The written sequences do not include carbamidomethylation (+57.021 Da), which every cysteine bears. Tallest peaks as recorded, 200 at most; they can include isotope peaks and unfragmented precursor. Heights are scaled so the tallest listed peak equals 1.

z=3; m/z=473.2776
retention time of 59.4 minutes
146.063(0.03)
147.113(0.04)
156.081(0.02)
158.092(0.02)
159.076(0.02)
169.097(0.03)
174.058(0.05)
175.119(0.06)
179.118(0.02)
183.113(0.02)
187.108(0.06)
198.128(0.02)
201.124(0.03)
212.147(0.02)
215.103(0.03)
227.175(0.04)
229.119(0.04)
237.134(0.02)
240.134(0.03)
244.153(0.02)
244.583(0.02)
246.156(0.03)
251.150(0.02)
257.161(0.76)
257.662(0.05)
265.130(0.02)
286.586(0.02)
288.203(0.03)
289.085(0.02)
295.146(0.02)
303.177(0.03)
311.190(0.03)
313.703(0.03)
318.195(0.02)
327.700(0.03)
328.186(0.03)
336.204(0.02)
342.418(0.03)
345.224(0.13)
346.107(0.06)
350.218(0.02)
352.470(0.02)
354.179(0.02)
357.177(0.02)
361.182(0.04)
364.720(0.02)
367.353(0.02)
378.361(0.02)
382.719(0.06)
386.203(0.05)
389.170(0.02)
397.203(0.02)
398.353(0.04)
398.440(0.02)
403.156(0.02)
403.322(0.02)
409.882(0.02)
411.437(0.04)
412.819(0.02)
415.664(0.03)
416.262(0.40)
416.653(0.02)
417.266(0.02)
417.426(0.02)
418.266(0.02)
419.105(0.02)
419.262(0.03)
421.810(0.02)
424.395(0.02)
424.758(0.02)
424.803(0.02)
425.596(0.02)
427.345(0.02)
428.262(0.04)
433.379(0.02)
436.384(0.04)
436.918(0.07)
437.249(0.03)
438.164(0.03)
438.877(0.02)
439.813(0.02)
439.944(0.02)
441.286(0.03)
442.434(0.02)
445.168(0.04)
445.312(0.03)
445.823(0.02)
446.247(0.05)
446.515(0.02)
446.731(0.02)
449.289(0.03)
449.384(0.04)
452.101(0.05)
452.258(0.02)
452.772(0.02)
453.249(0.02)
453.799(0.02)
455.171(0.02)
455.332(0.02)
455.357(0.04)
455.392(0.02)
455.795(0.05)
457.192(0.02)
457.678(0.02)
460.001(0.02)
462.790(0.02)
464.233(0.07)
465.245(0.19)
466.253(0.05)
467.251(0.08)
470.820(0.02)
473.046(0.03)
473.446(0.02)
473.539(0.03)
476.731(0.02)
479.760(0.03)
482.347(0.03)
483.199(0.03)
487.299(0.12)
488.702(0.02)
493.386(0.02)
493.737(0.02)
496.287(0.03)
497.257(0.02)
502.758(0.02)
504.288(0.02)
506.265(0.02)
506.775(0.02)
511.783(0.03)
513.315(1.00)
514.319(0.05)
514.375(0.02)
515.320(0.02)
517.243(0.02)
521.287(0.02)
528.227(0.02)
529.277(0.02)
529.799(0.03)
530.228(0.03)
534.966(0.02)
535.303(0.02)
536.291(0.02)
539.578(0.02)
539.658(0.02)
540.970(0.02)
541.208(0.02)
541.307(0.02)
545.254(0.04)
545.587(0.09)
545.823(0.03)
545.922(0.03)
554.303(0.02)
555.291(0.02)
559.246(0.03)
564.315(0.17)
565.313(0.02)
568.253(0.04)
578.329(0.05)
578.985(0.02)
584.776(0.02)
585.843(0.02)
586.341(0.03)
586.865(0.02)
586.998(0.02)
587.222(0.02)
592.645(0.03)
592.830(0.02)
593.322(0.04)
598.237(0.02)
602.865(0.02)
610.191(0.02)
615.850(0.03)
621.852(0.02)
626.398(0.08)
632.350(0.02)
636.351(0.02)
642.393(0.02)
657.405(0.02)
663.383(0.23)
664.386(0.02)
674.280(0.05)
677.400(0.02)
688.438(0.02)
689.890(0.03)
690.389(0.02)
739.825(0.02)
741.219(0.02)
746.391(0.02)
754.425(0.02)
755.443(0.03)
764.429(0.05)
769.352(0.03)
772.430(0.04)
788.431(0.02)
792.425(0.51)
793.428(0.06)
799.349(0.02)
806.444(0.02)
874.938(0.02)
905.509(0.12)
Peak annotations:
175.119 → y1
345.224 → y3
416.262 → y4
513.315 → y5
257.161 → y5++
626.398 → y6
313.703 → y6++
755.443 → y7
545.823 → y10++
215.103 → b2
328.186 → b3
465.245 → b4
564.315 → b5
663.383 → b6
792.425 → b7
905.509 → b8
158.092 → y1-NH3
496.287 → y5-NH3
187.108 → a2
437.249 → a4
764.429 → a7
169.097 → internal-PA
201.124 → internal-VE-CO
229.119 → internal-VE
237.134 → internal-HV
240.134 → internal-PAA
251.150 → internal-LH
336.204 → internal-HVV
350.218 → internal-VLH
449.289 → internal-VLHV
257.662 → y5++ isotope
417.266 → y4 isotope
466.253 → b4 isotope
514.319 → y5 isotope
515.320 → y5 2nd isotope
565.313 → b5 isotope
664.386 → b6 isotope
793.428 → b7 isotope
Best candidate: DVLHVVELPAAVR
Confidence in the match: confident
Mods: none; Elemental formula: C64H108N18O18; Precursor error: +1.5 ppm; Source protein: WD domain, G-beta repeat-containing protein (TGME49_254500, S8GIK8); Residues: 220-232; Protein's organism: Toxoplasma gondii

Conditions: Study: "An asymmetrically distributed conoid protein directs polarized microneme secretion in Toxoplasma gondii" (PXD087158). The biological material was derived from Toxoplasma gondii ME49. Recorded for this sample: extract: streptavidin enrichment of biotinylated proteins, in-gel tryptic digest. The peptides come from proteins digested with trypsin.